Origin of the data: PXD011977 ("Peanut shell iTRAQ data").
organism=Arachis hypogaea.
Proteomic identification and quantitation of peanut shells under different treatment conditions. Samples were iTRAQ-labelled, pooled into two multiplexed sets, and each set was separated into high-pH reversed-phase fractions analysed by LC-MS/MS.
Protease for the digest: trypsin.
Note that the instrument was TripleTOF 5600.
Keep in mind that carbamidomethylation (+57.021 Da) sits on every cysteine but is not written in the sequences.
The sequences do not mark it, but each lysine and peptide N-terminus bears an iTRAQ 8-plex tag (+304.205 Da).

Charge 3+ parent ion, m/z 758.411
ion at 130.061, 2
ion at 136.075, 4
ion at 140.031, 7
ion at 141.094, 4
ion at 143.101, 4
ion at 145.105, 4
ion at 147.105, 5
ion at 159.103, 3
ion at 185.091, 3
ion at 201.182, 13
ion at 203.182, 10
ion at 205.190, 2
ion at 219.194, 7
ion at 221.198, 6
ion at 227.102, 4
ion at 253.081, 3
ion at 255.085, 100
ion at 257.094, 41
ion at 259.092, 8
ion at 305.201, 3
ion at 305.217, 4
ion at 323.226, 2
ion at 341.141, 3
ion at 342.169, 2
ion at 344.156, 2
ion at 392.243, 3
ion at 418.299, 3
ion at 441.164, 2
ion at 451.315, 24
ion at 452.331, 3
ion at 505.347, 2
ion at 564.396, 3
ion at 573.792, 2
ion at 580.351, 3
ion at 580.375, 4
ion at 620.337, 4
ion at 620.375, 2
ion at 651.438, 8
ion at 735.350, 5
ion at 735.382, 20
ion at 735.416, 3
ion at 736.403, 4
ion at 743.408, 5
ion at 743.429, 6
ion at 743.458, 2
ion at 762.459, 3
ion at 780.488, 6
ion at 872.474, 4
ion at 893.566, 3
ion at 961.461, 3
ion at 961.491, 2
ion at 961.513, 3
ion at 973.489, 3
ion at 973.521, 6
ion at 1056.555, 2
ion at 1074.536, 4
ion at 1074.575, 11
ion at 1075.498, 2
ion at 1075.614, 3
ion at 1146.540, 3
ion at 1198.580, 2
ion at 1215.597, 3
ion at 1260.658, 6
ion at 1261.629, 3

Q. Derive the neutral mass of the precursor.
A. 2272.211 Da, where the mass equals 3 times (m/z − 1.00728).

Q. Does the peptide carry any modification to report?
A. No reportable modification.

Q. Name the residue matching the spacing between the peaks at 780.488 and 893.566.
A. It works out to 113.078, which fits leucine or isoleucine (L/I) (residue mass 113.084).

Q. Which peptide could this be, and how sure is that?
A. SLDDPENASFLESIK
ID confidence: 0.99

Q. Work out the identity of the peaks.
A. 451.315 = y1 +K, 564.396 = y2 +I, 651.438 = y3 +S, 780.488 = y4 +E, 893.566 = y5 +L, 392.243 = b1 +S, 735.382 = b4 +LDD, 961.491 = b6 +PE, 1146.540 = b8 +NA, 762.459 = y4-H2O, 1215.597 = b9-H2O